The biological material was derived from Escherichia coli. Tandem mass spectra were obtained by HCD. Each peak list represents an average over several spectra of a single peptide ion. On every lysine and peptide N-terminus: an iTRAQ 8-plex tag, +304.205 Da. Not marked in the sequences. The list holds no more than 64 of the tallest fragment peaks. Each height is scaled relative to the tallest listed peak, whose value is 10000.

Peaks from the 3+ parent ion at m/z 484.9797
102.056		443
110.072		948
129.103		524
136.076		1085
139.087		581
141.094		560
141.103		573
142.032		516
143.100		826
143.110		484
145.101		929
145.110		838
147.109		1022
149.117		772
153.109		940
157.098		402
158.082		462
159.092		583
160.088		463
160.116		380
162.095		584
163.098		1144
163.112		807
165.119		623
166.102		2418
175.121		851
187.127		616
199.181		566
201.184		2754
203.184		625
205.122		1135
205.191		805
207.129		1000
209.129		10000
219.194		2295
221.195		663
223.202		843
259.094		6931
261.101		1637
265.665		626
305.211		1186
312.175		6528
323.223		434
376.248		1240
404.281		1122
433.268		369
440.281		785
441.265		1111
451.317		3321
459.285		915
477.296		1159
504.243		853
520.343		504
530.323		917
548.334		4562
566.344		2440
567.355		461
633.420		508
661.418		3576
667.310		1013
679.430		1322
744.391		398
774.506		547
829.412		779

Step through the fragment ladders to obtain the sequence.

The precursor at m/z 484.9797 with charge 3+ has a neutral mass of 1451.917 Da.

y series, reading in from the C-terminus, initial value water plus a proton (19.018):
y1 451.317: +432.299 = K(+304.21)
y2 566.344: +115.027 = D
y3 679.430: +113.086 = L/I
Delta mass, final y ion to intact peptide (MH+): 773.49 = an open gap

Starting from a proton (1.007), the b series reads from the N-terminus:
b1 376.248: +375.241 = A with the terminal +304.21
b2 477.296: +101.048 = T
b3 548.334: +71.038 = A
b4 661.418: +113.084 = L/I
b5 774.506: +113.088 = L/I
The last b ion falls 660.41 short of MH+ minus water, which corresponds to an open gap

The peptide ATALILDK is the match, with a theoretical mass of 1451.917 Da. Caveat: nothing in these steps tells L from I.

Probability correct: 99%
Fragment matches: 451.317 (y1), 566.344 (y2), 679.430 (y3), 376.248 (b1), 477.296 (b2), 548.334 (b3), 661.418 (b4), 774.506 (b5), 459.285 (b2-H2O), 530.323 (b3-H2O), 520.343 (a3), 633.420 (a4), 305.211 (cleaved tag), 567.355 (y2 isotope)